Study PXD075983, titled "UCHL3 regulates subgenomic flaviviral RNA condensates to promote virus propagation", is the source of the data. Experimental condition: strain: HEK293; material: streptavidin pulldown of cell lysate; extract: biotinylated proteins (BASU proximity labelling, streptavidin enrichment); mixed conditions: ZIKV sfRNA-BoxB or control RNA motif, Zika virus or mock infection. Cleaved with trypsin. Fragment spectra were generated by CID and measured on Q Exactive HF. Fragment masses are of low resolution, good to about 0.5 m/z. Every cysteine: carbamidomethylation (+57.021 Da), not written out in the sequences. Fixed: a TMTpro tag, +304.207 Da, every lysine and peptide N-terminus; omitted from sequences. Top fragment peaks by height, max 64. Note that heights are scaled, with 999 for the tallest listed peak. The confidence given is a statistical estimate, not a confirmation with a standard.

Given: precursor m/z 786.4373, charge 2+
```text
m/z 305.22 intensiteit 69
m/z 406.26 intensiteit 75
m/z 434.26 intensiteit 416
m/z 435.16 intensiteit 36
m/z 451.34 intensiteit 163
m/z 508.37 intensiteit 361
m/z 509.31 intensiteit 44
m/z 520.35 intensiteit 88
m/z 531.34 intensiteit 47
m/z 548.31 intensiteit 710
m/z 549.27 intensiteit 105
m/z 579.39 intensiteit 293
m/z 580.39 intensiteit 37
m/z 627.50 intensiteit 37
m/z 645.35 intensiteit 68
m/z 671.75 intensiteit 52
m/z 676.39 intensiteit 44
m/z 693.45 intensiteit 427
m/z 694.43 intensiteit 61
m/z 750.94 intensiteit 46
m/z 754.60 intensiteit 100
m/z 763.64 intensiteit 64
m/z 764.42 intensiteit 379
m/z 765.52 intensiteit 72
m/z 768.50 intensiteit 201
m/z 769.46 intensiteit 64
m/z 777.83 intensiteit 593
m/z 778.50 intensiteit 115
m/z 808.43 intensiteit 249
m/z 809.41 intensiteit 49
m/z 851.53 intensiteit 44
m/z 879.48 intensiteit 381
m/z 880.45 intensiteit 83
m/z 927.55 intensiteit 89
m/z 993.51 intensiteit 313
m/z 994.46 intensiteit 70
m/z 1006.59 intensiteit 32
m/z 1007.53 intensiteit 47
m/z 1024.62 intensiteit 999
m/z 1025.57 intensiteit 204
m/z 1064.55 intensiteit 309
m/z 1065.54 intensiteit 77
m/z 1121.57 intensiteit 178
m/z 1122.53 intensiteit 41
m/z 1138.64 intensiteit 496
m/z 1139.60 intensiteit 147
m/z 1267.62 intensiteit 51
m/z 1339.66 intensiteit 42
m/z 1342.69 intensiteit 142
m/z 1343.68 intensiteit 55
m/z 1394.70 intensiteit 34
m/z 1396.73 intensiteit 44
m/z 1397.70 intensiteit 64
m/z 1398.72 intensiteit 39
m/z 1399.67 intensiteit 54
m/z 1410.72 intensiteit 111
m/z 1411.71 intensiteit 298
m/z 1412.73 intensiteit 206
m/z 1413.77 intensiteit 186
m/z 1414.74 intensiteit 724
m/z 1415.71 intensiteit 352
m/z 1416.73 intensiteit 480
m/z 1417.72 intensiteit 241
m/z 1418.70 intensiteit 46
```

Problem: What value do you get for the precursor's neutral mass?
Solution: 1570.860 Da. Working: subtract the proton mass 1.00728 from the m/z, then multiply by 2.

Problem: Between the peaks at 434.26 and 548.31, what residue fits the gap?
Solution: Difference 114.05, in line with asparagine (N) (residue mass 114.04).

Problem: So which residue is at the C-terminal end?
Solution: Lysine, symbol K.

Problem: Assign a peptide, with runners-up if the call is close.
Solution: ENPYANAGK (confidence 0.99)

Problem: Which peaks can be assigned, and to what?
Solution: 451.34 (y1) | 508.37 (y2) | 579.39 (y3) | 693.45 (y4) | 764.42 (y5) | 927.55 (y6) | 1024.62 (y7) | 1138.64 (y8) | 434.26 (b1) | 548.31 (b2) | 645.35 (b3) | 808.43 (b4) | 879.48 (b5) | 993.51 (b6) | 1064.55 (b7) | 1121.57 (b8) | 676.39 (y4-NH3) | 1006.59 (y7-H2O) | 1007.53 (y7-NH3) | 531.34 (b2-NH3) | 627.50 (b3-H2O) | 406.26 (a1) | 520.35 (a2) | 851.53 (a5) | 777.83 (precursor-H2O^2) | 435.16 (b1 isotope) | 509.31 (y2 isotope) | 549.27 (b2 isotope) | 580.39 (y3 isotope) | 694.43 (y4 isotope) | 765.52 (y5 isotope) | 809.41 (b4 isotope) | 880.45 (b5 isotope) | 994.46 (b6 isotope) | 1025.57 (y7 isotope) | 1065.54 (b7 isotope) | 1122.53 (b8 isotope) | 1139.60 (y8 isotope)

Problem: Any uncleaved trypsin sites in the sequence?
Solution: No site was missed.

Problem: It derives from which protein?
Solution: Pre-mRNA-splicing factor SLU7 (SLU7, O95391), residues 294 to 302.

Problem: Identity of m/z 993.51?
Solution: At m/z 993.51: b6, corresponding to the first 6 residues (ENPYAN), charge 1+.

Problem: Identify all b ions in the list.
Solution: b1, b2, b3, b4, b5, b6, b7 and b8.